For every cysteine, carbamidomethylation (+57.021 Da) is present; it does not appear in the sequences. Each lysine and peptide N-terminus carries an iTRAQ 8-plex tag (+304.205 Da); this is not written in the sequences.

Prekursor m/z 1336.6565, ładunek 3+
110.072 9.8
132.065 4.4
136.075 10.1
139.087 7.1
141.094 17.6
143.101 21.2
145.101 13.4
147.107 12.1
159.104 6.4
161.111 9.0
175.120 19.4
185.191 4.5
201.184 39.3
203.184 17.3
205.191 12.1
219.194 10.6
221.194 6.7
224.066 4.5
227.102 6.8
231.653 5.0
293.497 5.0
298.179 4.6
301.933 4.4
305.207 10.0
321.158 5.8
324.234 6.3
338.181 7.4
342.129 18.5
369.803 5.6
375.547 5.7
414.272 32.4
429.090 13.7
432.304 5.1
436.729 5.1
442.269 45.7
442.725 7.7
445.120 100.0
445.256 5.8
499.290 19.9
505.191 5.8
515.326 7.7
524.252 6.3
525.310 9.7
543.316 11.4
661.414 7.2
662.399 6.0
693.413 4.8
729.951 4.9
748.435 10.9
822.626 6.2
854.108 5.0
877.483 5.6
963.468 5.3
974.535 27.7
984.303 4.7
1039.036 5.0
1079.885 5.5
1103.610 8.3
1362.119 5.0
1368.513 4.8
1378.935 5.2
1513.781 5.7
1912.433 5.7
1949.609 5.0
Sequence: HTPEDYLSCYSVLKQCADEEPESPLLYR
Confidence: probable, 90%
Mass error: -1.6 ppm; Matched intensity: 36%; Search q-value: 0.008; Protein: Ras association domain-containing protein 6 (Rassf6, Q4QR82); Position in protein: 125-152; Measured neutral mass: 4006.948 Da; Residues whose order the peaks leave open: P3-D5, L7-E20, P24-L26
Peak identities: Imm-H = 110.072, Imm-Y = 136.075, y1 = 175.120, SPL internal = 298.179, y2-NH3 = 321.158, PLL internal = 324.234, y2 = 338.181, PED internal = 342.129, a1 = 414.272, b1 = 442.269, b5++ = 442.725, PEDY internal = 505.191, a2 = 515.326, b6++ = 524.252, b2-H2O = 525.310, b2 = 543.316, y5 = 661.414, y6 = 748.435, y7 = 877.483, y8 = 974.535

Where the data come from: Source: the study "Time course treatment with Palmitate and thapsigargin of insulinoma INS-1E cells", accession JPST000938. This sample is of Rattus rattus origin. Sample conditions: material: INS-1E insulinoma cells; strain: INS-1E. The protein sample was treated with trypsin for digestion. Fragmentation: HCD; instrument: LTQ Orbitrap Velos.